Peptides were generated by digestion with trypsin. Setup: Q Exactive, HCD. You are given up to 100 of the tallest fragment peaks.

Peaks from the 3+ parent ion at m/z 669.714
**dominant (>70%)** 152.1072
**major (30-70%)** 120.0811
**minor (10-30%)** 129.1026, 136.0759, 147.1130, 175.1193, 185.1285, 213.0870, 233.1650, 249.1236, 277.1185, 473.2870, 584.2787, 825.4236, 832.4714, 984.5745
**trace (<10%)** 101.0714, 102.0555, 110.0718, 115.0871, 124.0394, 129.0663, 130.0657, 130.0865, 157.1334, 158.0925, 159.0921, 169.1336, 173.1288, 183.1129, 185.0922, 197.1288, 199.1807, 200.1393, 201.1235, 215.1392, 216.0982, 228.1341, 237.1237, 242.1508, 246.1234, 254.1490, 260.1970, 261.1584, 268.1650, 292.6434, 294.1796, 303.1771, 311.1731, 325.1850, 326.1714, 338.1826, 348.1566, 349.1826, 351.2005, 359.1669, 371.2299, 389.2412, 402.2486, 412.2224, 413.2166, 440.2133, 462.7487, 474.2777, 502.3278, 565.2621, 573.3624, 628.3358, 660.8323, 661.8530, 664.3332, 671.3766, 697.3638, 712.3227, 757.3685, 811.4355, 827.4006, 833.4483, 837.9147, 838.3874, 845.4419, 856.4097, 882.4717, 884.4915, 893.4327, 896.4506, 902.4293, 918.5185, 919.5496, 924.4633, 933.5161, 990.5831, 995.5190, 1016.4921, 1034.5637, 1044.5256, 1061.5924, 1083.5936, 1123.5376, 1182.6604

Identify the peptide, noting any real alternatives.
SRDPQLQVVTNK[Crotonyl]AIELK, probability 99%

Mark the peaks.
147.1130 (y1), 260.1970 (y2), 389.2412 (y3), 502.3278 (y4), 573.3624 (y5), 984.5745 (y8), 359.1669 (b3), 584.2787 (b5), 292.6434 (b5^2), 697.3638 (b6), 349.1826 (b6^2), 825.4236 (b7), 413.2166 (b7^2), 462.7487 (b8^2), 129.1026 (y1-H2O), 130.0865 (y1-NH3), 371.2299 (y3-H2O), 101.0714 (Q immonium), 102.0555 (E immonium)

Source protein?
Inner membrane lipoprotein DcrB (dcrB, P0AEE1), residues 109 to 125.

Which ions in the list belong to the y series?
y1, y2, y3, y4, y5 and y8.

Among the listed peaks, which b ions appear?
b3, b5, b6, b7 and b8.